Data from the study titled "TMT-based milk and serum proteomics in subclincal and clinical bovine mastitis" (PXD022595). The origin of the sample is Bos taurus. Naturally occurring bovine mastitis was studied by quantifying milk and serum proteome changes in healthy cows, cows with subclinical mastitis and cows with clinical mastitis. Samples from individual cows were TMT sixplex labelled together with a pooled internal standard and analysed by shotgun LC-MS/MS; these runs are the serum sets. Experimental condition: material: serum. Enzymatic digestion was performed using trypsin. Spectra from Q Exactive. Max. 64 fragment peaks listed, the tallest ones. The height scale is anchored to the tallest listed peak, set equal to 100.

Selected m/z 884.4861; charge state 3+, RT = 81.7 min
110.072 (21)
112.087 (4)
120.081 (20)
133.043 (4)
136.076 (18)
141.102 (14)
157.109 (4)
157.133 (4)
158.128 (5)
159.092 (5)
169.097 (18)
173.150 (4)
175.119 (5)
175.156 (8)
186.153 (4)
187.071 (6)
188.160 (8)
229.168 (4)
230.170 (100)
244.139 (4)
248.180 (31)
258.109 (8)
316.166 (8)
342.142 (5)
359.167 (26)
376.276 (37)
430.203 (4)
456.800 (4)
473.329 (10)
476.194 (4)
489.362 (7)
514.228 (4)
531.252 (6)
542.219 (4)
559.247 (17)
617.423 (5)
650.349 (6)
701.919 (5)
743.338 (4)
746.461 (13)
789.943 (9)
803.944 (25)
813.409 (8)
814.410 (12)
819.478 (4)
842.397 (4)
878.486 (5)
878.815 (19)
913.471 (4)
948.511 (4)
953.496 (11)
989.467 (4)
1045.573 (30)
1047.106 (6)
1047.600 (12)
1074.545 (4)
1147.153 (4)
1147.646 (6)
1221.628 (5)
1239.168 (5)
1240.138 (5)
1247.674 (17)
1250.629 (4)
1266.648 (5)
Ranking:
  RSDAEPSVFLFK[+229.1629]PSDEQLK[+229.1629], 99%
Mods: a TMT 6/10/11-plex tag on K12 and a TMT 6/10/11-plex tag on K19
Backbone bonds with an ion: 14 of 18
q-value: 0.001
Taxon: Bos taurus
Fragment ions:
376.276	y1+ +K[+229.1629]
489.362	y2+ +L
617.423	y3+ +Q
746.461	y4+ +E
948.511	y6+ +SD
1045.573	y7+ +P
701.919	y8++ +K[+229.1629]
1047.106	y14++
1147.153	y16++ +AE
244.139	b2+ +RS
359.167	b3+ +D
430.203	b4+ +A
559.247	b5+ +E
743.338	b7+ +PS
842.397	b8+ +V
989.467	b9+ +F
803.944	b12++ +LFK[+229.1629]
953.496	b15++ +PSD
1239.168	y18-H2O++
342.142	b3-NH3+
542.219	b5-NH3+
531.252	a5+
814.410	a8+
878.486	p-H2O+++
878.815	p-NH3+++
112.087	imm R-NH3
120.081	imm F
230.170	intact tag
1047.600	y14++ 13C
1147.646	y16++ 13C